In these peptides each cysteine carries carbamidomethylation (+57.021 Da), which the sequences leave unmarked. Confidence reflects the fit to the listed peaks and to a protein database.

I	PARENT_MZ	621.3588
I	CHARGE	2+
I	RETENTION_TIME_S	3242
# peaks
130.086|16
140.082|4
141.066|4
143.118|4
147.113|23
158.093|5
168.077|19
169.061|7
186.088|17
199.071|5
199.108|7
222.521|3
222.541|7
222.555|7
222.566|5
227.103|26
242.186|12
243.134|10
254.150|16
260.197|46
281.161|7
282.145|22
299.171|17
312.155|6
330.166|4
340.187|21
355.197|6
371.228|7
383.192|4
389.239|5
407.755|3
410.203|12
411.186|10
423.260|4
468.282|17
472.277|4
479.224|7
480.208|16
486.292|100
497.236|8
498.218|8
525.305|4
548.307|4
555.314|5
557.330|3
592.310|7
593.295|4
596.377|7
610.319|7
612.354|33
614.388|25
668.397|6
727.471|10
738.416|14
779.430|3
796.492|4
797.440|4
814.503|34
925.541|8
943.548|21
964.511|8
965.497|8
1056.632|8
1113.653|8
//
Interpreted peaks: y1 at 147.11; y2 at 260.20; y3 at 389.24; y4 at 486.29; y5 at 614.39; y6 at 727.47; y7 at 814.50; y7²⁺ at 407.76; y8 at 943.55; y8²⁺ at 472.28; y9 at 1056.63; y10 at 1113.65; y10²⁺ at 557.33; b2 at 186.09; b3 at 299.17; b10²⁺ at 548.31; y1-NH3 at 130.09; y2-H2O at 242.19; y3-H2O at 371.23; y4-H2O at 468.28; y5-H2O at 596.38; y7-H2O at 796.49; y8-H2O at 925.54; b2-H2O at 168.08; b2-NH3 at 169.06; b3-H2O at 281.16; b3-NH3 at 282.15; b4-H2O at 410.20; b4-NH3 at 411.19; b5-H2O at 497.24; b5-NH3 at 498.22; b6-H2O at 610.32; b7-H2O at 738.42; b9-H2O at 964.51; b9-NH3 at 965.50; a2 at 158.09; precursor-H2O²⁺ at 612.35; int. PE-CO at 199.11; int. PE at 227.10; int. LE at 243.13; int. LES-H2O at 312.16; int. LES at 330.17; int. PEL at 340.19; int. KPE at 355.20
Top candidate: QGLESLKPELK
Estimated probability: 0.99
Modifications: none; Molecular formula: C55H96N14O18; Precursor error: +0.3 ppm; Cleavages seen: 10 of 10; Organism: Cajanus cajan; Order not shown by the fragments: none

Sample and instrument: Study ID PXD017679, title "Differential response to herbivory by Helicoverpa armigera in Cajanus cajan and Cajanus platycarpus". The sample was taken from Cajanus cajan. Conditions of this sample: material: leaf. Protease: trypsin. Instrument used: Q Exactive HF.